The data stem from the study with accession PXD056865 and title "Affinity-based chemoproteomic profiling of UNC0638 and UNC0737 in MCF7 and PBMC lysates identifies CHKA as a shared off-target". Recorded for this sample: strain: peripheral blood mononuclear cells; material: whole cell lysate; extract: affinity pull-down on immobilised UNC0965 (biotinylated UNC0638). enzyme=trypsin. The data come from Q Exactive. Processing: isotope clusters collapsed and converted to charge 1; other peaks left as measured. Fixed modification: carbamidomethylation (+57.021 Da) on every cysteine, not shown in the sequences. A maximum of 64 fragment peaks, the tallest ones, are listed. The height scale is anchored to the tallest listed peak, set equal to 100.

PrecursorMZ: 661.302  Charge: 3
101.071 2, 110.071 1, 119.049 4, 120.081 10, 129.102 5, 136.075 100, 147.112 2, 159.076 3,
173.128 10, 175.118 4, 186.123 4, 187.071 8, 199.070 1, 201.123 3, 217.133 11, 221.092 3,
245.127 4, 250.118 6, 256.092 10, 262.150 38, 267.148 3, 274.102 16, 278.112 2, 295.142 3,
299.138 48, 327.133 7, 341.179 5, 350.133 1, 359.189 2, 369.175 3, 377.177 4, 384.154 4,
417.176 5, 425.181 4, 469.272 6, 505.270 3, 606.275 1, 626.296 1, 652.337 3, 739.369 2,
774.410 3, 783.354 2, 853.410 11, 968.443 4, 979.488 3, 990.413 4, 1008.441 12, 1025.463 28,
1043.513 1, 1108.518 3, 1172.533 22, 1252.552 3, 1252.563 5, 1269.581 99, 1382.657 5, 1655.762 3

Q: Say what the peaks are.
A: 175.118 y1 +R, 262.150 y2 +S, 377.177 y3 +D, 505.270 y4 +K, 652.337 y5 +F, 739.369 y6 +S, 853.410 y7 +N, 968.443 y8 +D, 1025.463 y9 +G, 1172.533 y10 +F, 1269.581 y11 +P, 1382.657 y12 +L, 1655.762 y15 +GES, 327.133 b2 +YY, 384.154 b3 +G, 245.127 y2-NH3, 1008.441 y9-NH3, 1252.563 y11-NH3, 626.296 y11-H2O++, 299.138 a2, 159.076 int. GE-CO, 173.128 int. SL-CO, 187.071 int. GE, 201.123 int. SL, 221.092 int. YG, 256.092 int. GES-H2O, 274.102 int. GES, 350.133 int. YGE, 417.176 int. PFGD, 120.081 imm F, 136.075 imm Y

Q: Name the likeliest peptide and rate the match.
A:
  YYGESLPFGDNSFKDSR, probability 99%

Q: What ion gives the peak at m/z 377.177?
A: The ion y3 accounts for m/z 377.177: the last 3 residues (DSR), charge 1+.

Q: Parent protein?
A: Lysosomal Pro-X carboxypeptidase (PRCP, P42785), residues 124 to 140.

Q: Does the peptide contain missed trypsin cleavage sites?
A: 1 found, after K14.

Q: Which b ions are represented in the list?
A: b2 and b3.